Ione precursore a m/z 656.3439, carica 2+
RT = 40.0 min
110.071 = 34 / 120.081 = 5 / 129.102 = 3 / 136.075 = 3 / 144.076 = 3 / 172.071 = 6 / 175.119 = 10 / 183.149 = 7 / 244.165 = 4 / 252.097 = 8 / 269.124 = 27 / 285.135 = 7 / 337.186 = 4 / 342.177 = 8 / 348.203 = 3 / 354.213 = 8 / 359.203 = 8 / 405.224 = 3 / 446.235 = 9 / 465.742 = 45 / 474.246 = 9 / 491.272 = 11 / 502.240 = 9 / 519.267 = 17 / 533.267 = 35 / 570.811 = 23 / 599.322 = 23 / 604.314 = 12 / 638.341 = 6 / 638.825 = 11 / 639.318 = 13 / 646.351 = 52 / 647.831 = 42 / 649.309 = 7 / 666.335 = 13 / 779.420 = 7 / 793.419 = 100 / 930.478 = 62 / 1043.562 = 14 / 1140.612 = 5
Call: NGPLHFISSPSR [high, 99%]
PTMs: none; Formula: C58H90N18O17; Intensity explained: 89%; Precursor neutral mass: 1310.673 Da; Order taken from the database: P10-S11
Peak assignments: H immonium (110.07); F immonium (120.08); a2+ (144.08); b2+ (172.07); y1+ (175.12); b3-NH3+ (252.10); b3+ (269.12); int(HF) (285.14); y3-NH3+ (342.18); int(PLH) (348.20); y3+ (359.20); int(GPLH) (405.22); y4+ (446.24); y8++ (465.74); a5+ (491.27); b5-NH3+ (502.24); b5+ (519.27); y5+ (533.27); y10++ (570.81); y11++ (599.32); a6+ (638.34); y6+ (646.35); precursor-NH3++ (647.83); b6-NH3+ (649.31); b6+ (666.34); b7+ (779.42); y7+ (793.42); y8+ (930.48); y9+ (1043.56); y10+ (1140.61)

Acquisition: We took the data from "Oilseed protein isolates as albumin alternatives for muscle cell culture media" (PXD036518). Experimental condition: organism: Brassica napus; material: rapeseed protein isolate; extract: alkaline extraction, acid precipitation, soluble at pH 7.2, ultrafiltration 3 kDa. Proteins were digested with trypsin. Acquired on Orbitrap Exploris 480 with HCD.